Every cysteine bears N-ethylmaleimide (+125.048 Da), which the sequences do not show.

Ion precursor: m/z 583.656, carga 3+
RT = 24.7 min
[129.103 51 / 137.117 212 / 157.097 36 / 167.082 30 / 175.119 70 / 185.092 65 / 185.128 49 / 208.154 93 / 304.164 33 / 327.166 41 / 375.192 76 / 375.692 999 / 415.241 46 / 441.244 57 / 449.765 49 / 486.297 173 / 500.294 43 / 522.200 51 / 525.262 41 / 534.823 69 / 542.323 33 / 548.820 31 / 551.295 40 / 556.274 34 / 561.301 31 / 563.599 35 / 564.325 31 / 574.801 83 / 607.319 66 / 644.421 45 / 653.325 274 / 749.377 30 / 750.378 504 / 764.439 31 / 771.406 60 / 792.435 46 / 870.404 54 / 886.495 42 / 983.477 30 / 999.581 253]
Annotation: [(375.692, "y6²⁺"), (750.378, "y6"), (653.325, "y5"), (999.581, "b9"), (208.154, "b2"), (771.406, "y13²⁺"), (441.244, "y3"), (185.128, "y1"), (415.241, "b7²⁺"), (500.294, "b9²⁺"), (886.495, "b8"), (525.262, "y9²⁺"), (327.166, "y5²⁺"), (157.097, "y2²⁺"), (556.274, "y4"), (564.325, "b5"), (548.820, "b10²⁺")]
Likeliest peptide: AK(+8)IQDK(+8)EGIPPDQQR(+10) (confidence 99%)
Modifications: a heavy SILAC label on K2, a heavy SILAC label on K6 and a heavy SILAC label on R15; Elemental formula: C55[13C]18H123N15[15N]8O25; Intensity explained: 65%; Bond coverage: 11 of 14; Measured neutral mass: 1747.946 Da

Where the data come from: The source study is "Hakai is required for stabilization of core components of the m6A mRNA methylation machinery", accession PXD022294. The sample originates from Drosophila melanogaster. Conditions of this sample: strain: S2R+; material: cells; silac mix: Hakai knockdown (heavy) vs lacZ control knockdown (light), forward. Enzymatic digestion was performed using trypsin. Tandem mass spectra were obtained on Q Exactive Plus by means of HCD fragmentation.